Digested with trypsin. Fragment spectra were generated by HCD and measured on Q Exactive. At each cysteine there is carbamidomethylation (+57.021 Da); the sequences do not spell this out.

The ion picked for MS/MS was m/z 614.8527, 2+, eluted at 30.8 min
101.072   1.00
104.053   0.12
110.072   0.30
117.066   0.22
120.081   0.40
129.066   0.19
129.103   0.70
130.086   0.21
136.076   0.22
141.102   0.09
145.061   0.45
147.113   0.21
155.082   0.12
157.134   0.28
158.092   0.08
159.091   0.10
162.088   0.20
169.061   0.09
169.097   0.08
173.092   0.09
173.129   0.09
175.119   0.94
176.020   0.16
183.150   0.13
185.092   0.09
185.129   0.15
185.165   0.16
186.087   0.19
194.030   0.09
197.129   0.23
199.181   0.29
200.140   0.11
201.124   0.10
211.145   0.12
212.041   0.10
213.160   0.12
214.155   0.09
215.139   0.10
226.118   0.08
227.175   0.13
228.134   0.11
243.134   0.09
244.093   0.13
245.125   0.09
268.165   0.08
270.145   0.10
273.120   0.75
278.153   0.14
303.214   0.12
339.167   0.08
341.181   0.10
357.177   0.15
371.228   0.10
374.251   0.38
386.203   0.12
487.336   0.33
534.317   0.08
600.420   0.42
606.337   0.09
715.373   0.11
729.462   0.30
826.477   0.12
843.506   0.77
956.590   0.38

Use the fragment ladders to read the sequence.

The 2+ precursor at m/z 614.8527 corresponds to a neutral mass of 1227.691 Da.

The y ladder begins at 19.018 (water plus a proton) and is read from the C-terminus:
y1 175.119: +156.101 = R
y2 303.214: +128.095 = K
y3 374.251: +71.037 = A
y4 487.336: +113.085 = L/I
y5 600.420: +113.084 = L/I
y6 729.462: +129.042 = E
y7 843.506: +114.044 = N
y8 956.590: +113.084 = L/I
From the last y ion to the intact peptide (MH+): 272.11 = a gap, not read here

From a start of one proton (1.007), the b ions read from the N-terminal end:
b2 145.061: +144.054 = possibly G + S
b3 273.120: +128.059 = Q
b4 386.203: +113.083 = L/I

Partial sequence: {144.054}QLNELLAKR. Each L may be isoleucine.

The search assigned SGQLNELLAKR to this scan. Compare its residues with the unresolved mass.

144.054: SG, 144.053 by calculation
Calculated mass 1227.694 Da; observed 1227.691 Da.

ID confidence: high, 99%
Ion assignments: imm(Q) at 101.072, y1 at 175.119, y7 at 843.506, b3 at 273.120, b2 at 145.061, y5 at 600.420, y3 at 374.251, y8 at 956.590, y4 at 487.336, y6 at 729.462, int(LL-CO) at 199.181, int(LA-CO) at 157.134, a2 at 117.066, int(GQ) at 186.087, int(LA) at 185.129, int(LNE) at 357.177, int(LL) at 227.175, int(NE) at 244.093, y2 at 303.214, b4 at 386.203, y7-NH3 at 826.477, int(LN) at 228.134, int(AK) at 200.140, int(EL-CO) at 215.139, precursor-NH3++ at 606.337, a3 at 245.125, int(EL) at 243.134, int(LNE-H2O) at 339.167, y1-NH3 at 158.092, y9-NH3++ at 534.317